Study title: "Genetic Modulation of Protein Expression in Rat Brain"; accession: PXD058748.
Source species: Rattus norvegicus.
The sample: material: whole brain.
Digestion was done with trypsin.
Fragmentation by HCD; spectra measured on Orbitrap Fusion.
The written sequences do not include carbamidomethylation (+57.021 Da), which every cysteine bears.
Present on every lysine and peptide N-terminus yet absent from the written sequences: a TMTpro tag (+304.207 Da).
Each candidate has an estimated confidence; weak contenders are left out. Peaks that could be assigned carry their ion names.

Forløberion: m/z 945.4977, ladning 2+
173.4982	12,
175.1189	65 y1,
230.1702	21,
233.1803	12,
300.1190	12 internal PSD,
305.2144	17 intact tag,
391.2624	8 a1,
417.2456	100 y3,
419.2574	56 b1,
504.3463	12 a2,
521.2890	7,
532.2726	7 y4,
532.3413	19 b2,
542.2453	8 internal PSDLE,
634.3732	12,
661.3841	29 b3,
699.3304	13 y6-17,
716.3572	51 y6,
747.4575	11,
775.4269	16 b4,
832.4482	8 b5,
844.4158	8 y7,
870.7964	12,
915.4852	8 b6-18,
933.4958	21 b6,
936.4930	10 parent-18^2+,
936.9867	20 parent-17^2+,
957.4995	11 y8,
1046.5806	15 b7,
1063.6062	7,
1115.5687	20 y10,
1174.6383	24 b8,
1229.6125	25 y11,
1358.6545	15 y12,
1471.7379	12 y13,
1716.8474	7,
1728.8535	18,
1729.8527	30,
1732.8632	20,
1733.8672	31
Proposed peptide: NLENGTLQPSDLER - firm
Theoretical neutral mass: 1888.9815 Da
Error: -0.4 ppm
Matched intensity: 75%
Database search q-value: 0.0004
Organism: Rattus norvegicus
Neutral mass: 1888.981 Da
Residues the ladder does not order: P9-S10, L12-E13